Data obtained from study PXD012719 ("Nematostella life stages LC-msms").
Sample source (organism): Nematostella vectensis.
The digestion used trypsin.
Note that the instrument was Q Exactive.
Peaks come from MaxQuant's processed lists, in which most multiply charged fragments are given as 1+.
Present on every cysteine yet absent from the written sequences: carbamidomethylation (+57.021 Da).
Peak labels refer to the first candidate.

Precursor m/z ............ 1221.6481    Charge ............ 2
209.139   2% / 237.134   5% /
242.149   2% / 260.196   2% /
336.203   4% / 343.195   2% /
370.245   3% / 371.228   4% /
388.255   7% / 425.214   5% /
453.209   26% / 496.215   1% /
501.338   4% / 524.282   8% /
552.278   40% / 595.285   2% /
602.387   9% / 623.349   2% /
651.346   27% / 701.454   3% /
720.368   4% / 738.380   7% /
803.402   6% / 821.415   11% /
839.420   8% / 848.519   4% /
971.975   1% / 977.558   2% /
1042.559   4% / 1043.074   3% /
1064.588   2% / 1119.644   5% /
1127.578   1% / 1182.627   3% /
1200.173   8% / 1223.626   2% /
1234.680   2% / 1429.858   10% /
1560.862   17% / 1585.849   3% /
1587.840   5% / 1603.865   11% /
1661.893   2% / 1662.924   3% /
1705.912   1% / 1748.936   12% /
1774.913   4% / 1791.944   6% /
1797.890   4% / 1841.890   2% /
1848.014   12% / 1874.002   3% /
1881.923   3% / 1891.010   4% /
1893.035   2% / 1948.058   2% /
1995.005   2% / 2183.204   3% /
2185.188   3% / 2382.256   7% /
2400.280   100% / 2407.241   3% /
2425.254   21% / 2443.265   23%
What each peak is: [(260.196, "y2"), (336.203, "internal-VHV"), (343.195, "internal-TIQ"), (370.245, "y3-H2O"), (371.228, "y3-NH3"), (388.255, "y3"), (425.214, "a4"), (453.209, "b4"), (501.338, "y4"), (524.282, "a5"), (552.278, "b5"), (602.387, "y5"), (623.349, "a6"), (651.346, "b6"), (701.454, "y6"), (720.368, "b7-H2O"), (738.380, "b7"), (821.415, "b8-H2O"), (839.420, "b8"), (848.519, "y7"), (977.558, "y8"), (1119.644, "y10"), (1234.680, "y11"), (1585.849, "y14-H2O"), (1603.865, "y14"), (1774.913, "y16-NH3"), (1791.944, "y16"), (1874.002, "y17-NH3"), (1891.010, "y17")]
Proposed sequence: SEVHVVSTPTK[+43.0058]DAAEFVTIQLK (90%)
Monoisotopic mass: 2441.2802 Da; Precursor error: +0.6 ppm; Backbone bonds with an ion: 14 of 21; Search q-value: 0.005; Source protein: Vitellogenin (NEMVEDRAFT_v1g205229, A7S177); Species: Nematostella vectensis; Measured neutral mass: 2441.282 Da; Order not shown by the fragments: S1-H4, P9-K11, L21-K22